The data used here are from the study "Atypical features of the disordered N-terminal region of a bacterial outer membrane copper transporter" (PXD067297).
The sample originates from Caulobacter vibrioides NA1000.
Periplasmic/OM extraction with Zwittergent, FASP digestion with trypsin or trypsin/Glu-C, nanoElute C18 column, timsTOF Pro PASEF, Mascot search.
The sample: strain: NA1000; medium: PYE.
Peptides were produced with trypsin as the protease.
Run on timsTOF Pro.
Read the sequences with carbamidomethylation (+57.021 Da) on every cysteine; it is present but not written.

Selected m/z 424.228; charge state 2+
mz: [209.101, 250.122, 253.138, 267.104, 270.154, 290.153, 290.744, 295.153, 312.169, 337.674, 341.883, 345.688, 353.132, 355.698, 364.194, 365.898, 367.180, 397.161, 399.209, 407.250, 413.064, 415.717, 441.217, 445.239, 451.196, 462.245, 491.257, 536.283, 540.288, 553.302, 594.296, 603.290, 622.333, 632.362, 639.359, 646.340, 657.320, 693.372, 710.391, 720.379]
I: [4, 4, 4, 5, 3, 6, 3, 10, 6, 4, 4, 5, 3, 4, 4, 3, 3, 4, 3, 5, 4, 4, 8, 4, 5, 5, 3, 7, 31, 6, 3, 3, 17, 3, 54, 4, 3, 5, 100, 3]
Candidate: HAVVEHR
Conf.: confident, 99%
Other candidates: n/a
Molecular formula: C36H58N14O10 | Monoisotopic mass: 846.4460 Da | Share of listed intensity explained: 68% | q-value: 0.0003 | Taxon: Caulobacter vibrioides | Order not fixed by the main ion series: H6-R7
Peak annotations: y6+ = 710.391 | y5+ = 639.359 | y4+ = 540.288 | y5-NH3+ = 622.333 | y2-NH3+ = 295.153 | y3+ = 441.217 | b5+ = 536.283 | y6-NH3+ = 693.372 | y6++ = 355.698 | b2+ = 209.101 | precursor-NH3++ = 415.717